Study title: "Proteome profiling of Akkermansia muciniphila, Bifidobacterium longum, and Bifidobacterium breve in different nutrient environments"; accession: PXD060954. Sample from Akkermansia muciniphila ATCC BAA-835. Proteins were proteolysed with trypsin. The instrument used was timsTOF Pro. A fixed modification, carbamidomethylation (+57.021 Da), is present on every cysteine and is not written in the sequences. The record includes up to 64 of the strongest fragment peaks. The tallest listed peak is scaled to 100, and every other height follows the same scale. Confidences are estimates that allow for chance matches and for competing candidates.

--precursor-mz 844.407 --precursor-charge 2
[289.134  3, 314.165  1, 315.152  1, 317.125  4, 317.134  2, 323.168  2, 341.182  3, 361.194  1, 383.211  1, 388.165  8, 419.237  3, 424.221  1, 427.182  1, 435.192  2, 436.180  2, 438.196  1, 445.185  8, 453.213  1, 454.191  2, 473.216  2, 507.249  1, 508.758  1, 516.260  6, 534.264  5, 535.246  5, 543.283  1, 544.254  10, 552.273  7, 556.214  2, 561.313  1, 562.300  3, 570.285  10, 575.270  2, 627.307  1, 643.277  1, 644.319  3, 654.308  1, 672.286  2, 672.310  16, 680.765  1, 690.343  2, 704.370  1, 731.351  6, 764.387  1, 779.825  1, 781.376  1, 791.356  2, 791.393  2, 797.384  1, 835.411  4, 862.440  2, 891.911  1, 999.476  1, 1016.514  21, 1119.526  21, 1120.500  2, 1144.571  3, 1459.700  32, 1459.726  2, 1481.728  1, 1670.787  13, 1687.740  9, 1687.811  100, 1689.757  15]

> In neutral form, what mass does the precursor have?
1686.799 Da. Working: subtract the proton mass 1.00728 from the m/z, then multiply by 2.

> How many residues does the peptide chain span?
15 amino acid residues.

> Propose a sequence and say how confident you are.
CGVAGVQPQTETVWR - highly likely

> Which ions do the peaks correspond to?
mz,ion
361.194,y2
561.313,y4
791.393,y6
1016.514,y8
508.758,y8++
1144.571,y9
764.387,y14++
317.125,b3
388.165,b4
445.185,b5
544.254,b6
672.310,b7
999.476,y8-NH3
654.308,b7-H2O
289.134,a3
516.260,a6
644.319,a7
835.411,p-H2O++
1687.811,p

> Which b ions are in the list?
b3, b4, b5, b6 and b7.

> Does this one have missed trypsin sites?
Zero.

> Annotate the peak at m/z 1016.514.
The peak at m/z 1016.514 is y8: the last 8 residues (PQTETVWR), charge 1+.